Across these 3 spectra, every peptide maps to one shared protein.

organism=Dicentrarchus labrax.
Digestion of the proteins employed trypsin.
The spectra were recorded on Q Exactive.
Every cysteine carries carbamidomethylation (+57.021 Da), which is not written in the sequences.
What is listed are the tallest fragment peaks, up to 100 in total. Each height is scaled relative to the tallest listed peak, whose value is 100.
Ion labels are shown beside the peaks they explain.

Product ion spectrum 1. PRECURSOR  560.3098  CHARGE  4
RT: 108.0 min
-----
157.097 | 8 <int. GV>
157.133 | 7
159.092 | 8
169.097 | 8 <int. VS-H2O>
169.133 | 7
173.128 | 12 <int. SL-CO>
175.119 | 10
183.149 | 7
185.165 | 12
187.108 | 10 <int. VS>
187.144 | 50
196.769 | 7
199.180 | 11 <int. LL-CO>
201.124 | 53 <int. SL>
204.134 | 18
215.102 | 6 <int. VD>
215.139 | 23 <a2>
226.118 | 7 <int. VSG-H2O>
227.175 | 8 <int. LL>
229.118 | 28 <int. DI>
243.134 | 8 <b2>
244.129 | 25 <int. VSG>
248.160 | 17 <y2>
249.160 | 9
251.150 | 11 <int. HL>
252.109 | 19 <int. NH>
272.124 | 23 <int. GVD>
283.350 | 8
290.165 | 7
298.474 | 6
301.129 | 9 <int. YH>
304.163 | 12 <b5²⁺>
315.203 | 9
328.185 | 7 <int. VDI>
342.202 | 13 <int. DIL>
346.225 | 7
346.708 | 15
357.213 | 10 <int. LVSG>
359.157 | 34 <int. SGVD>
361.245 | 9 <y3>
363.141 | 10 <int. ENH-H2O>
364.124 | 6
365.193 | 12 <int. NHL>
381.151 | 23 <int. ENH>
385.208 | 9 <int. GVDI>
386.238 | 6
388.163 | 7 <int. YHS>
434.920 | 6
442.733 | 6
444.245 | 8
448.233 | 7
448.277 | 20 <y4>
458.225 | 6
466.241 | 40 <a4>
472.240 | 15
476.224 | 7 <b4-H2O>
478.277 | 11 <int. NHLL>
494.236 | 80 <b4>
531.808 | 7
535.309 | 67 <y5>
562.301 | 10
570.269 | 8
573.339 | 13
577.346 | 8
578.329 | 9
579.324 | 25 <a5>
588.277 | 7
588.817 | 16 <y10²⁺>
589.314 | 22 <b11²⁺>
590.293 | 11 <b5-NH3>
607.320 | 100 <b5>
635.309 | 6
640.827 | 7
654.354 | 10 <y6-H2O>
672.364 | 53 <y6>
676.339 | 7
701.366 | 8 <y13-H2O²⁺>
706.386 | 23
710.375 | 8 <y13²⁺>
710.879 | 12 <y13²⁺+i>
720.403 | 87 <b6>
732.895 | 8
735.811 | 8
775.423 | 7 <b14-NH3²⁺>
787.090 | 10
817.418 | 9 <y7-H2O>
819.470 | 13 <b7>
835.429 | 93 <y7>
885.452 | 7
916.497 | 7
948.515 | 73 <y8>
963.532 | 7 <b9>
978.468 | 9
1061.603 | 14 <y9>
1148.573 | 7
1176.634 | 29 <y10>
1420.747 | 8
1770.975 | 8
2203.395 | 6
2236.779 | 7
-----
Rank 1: IENHLLVSGVDILYHSSLTK - 99%

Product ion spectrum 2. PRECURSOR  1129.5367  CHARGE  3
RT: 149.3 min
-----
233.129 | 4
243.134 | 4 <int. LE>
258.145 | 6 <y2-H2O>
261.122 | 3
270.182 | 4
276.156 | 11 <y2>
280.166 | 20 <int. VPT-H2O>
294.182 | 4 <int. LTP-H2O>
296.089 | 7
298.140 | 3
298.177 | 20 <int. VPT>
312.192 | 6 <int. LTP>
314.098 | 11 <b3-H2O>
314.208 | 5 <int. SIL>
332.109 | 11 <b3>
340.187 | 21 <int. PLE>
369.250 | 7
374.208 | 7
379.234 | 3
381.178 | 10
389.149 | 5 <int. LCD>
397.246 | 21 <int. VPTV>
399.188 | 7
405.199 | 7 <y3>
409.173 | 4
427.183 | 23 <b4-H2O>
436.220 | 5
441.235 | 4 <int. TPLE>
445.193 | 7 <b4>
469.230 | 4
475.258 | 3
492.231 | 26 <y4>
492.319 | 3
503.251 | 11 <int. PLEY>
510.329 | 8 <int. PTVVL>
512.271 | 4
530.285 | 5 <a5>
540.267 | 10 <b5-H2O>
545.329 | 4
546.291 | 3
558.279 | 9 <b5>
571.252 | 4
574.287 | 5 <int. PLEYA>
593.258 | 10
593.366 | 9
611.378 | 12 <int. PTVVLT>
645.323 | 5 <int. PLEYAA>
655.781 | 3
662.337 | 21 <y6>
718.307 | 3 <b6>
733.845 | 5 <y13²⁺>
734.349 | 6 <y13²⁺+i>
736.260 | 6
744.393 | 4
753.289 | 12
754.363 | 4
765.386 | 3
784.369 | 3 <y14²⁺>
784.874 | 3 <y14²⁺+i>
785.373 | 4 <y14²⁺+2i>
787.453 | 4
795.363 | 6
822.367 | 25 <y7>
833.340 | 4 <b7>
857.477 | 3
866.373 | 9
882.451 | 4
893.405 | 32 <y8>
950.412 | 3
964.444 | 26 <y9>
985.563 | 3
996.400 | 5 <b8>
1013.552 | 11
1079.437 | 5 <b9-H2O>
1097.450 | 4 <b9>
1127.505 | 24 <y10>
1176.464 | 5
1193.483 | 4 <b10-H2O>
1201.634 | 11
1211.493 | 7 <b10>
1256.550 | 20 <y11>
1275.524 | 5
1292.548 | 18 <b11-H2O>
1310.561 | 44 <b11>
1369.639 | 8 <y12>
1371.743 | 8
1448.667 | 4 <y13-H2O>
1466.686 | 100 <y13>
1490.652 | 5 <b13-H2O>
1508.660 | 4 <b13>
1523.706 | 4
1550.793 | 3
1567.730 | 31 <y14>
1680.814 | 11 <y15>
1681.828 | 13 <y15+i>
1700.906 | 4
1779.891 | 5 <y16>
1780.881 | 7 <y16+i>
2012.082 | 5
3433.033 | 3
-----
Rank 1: EDSILCDYTNVPTVVLTPLEYAACGLSEEK - 99%
Looks chimeric with: DIYPYLIQELKPTLSELGISTPEELGIDKL, charge 3, m/z 1129.95; its peaks: y5 545.329, b6 765.386, y7 787.453, y9 1013.552, y11 1201.634, y13 1371.743, y16 1700.906, y19 2012.082

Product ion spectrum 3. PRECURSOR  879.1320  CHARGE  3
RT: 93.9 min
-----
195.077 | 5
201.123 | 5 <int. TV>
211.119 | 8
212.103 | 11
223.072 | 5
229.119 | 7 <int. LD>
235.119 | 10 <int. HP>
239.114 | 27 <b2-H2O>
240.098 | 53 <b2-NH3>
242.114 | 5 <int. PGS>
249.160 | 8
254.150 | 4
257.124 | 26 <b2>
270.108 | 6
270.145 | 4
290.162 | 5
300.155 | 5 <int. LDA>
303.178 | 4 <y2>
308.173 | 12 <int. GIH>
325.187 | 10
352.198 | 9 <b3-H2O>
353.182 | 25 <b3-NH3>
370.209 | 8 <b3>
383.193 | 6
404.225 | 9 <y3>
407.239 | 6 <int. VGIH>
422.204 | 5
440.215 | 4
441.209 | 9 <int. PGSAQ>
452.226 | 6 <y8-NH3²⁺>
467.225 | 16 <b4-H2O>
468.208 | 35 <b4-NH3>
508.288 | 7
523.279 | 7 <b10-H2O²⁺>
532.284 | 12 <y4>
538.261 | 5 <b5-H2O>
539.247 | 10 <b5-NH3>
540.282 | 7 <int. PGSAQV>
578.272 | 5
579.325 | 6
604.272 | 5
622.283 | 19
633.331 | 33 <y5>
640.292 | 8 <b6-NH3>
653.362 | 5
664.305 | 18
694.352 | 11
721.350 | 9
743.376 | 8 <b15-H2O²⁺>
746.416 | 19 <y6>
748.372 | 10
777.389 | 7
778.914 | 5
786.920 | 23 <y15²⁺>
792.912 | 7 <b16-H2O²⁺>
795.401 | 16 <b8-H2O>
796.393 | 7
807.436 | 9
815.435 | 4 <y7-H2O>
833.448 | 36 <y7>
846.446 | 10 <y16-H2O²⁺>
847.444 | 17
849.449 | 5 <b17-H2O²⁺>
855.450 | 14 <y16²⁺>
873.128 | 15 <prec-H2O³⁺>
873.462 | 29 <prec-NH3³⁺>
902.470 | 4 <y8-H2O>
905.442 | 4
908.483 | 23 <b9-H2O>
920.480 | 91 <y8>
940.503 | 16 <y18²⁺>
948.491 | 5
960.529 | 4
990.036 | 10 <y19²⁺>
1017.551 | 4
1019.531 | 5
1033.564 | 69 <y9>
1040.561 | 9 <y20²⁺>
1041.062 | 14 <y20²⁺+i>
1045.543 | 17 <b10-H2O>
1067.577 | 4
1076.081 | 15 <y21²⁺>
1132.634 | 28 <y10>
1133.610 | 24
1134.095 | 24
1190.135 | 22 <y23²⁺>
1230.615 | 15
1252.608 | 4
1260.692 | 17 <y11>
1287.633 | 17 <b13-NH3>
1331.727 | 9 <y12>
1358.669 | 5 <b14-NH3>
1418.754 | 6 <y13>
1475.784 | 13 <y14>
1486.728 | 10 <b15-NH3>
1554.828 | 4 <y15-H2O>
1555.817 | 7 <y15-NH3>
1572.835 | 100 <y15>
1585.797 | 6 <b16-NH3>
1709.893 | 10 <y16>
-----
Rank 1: QQLDATVGIHPGSAQVLSSLTQTQR - 99%
Looks chimeric with: YIYDKCPAVAAVGPVEQLPDYNR, charge 3, m/z 880.10; its peaks: b3 440.215, y5 664.305, y6 777.389, y7 905.442, y10 1230.615, b11 1252.608

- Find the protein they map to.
  Thioredoxin reductase 1, cytoplasmic (LOC127358961, A0A8P4K6V0).

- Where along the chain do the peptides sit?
  IENHLLVSGVDILYHSSLTK (245-264), EDSILCDYTNVPTVVLTPLEYAACGLSEEK (384-413), QQLDATVGIHPGSAQVLSSLTQTQR (487-511).

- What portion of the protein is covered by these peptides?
  In residues: 75 of 522, or 14%.